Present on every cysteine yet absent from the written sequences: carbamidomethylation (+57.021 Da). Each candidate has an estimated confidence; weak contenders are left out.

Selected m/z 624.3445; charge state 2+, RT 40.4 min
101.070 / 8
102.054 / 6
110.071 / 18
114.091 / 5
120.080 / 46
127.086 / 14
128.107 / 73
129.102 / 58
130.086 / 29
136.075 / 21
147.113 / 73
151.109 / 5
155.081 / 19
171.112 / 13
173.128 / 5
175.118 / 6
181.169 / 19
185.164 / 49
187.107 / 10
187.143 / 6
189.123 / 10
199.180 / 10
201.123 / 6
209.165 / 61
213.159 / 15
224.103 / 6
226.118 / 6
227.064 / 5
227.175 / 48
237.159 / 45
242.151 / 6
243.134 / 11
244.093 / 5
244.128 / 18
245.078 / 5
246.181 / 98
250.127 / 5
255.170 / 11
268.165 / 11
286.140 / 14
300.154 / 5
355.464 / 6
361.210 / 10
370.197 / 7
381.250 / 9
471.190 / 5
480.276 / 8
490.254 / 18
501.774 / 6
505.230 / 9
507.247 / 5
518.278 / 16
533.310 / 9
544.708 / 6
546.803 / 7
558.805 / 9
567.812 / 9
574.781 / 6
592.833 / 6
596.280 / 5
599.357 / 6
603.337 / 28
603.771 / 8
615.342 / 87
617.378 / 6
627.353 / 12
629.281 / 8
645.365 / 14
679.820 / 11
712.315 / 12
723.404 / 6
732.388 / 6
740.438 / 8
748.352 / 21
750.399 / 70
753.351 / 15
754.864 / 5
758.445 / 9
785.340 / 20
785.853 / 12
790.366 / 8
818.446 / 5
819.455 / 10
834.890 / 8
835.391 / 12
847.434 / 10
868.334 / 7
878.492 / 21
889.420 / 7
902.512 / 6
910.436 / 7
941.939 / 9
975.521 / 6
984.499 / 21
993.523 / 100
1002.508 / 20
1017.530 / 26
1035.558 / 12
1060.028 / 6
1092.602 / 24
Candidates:
* [Acetyl]-LVDKFLEDVK: high, 99%
Modifications: acetylation on the N-terminus; Molecular formula: C58H94N12O18; Calculated monoisotopic mass: 1246.6809 Da; Mass error: -5.2 ppm; Matched intensity: 58%; Backbone bonds with an ion: 9 of 9; Protein: Alpha-1-antitrypsin (SERPINA1, P01009); Species: Homo sapiens; Order not fixed by the main ion series: none
Peak identities: E immonium = 102.054; F immonium = 120.080; a1 = 128.107; y1-H2O = 129.102; y1-NH3 = 130.086; y1 = 147.113; ED-H2O internal = 227.064; a2 = 227.175; b2-H2O = 237.159; LE internal = 243.134; DK internal = 244.128; ED internal = 245.078; y2 = 246.181; b2 = 255.170; y3 = 361.210; b3 = 370.197; b4-H2O = 480.276; y4 = 490.254; FLED internal = 505.230; y9 2+ = 546.803; y5 = 603.337; prec-H2O 2+ = 615.342; b5-H2O = 627.353; b5 = 645.365; y6-H2O = 732.388; b6-H2O = 740.438; y6 = 750.399; b6 = 758.445; y7 = 878.492; y8-H2O = 975.521; b8-H2O = 984.499; y8 = 993.523; b8 = 1002.508; y9 = 1092.602

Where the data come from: In terms of species, the sample is from Homo sapiens. Protease: trypsin. Tandem mass spectra were obtained by HCD.